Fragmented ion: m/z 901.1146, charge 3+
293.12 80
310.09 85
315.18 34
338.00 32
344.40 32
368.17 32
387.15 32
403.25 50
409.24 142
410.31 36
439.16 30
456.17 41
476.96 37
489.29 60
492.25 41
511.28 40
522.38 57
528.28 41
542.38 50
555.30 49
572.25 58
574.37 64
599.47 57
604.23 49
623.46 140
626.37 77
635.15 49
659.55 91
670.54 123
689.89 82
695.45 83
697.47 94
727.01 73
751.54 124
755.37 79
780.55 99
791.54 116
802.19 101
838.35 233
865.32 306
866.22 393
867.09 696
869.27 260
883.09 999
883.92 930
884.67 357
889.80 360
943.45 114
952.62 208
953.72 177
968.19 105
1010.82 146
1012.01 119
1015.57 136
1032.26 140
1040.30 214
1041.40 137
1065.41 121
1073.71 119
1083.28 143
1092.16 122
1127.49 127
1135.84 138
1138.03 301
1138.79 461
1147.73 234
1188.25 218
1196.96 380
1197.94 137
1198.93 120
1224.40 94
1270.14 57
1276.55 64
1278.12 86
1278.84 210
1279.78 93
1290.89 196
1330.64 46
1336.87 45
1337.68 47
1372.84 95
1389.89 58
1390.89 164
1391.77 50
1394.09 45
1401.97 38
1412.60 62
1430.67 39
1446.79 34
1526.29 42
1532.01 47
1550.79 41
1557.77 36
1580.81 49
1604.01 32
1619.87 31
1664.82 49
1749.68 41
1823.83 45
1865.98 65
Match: AAISANWGNELYVC[Carbamidomethyl]SLSNQTIVYK (99%)
Modified residues: carbamidomethylation on C14
Molecular formula: C120H185N31O38S
Error: +0.1 ppm
From protein: Uncharacterized protein (D5086_028882, A0ACC4ARW5)
Precursor neutral mass: 2700.322 Da
Order not shown by the fragments: A1-N6, W7-L11, C14-L16
Assignments: 310.09 is y(2)+; 409.24 is y(3)+; 522.38 is y(4)+; 623.46 is y(5)+; 751.54 is y(6)+; 865.32 is y(7)+; 952.62 is y(8)+; 476.96 is y(8)++; 528.28 is b(6)+; 1127.49 is b(11)+; 1290.89 is b(12)+; 1389.89 is b(13)+; 695.45 is b(13)++; 1040.30 is b(19)++; 1196.96 is b(22)++; 1278.12 is b(23)++; 293.12 is y(2)-NH3+; 511.28 is b(6)-NH3+; 1619.87 is b(15)-NH3+; 1138.03 is b(21)-H2O++; 697.47 is b(7)-NH3+ or y(12)-H2O++; 1135.84 is y(19)-H2O++ or y(10)-NH3+; 410.31 is y(3)+ iso1

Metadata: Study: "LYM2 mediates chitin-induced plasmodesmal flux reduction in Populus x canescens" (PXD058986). The sample analysed here came from Populus tremula x Populus alba. Sample details: strain: INRA 717-1B4; material: leaf; extract: chitin bead affinity pull-down, SDS-PAGE gel slice in-gel tryptic digest. Proteins were proteolysed with trypsin. The mass spectrometer used for acquisition was LTQ Orbitrap Velos. Fragments were measured at unit resolution, so match them within 0.5 m/z.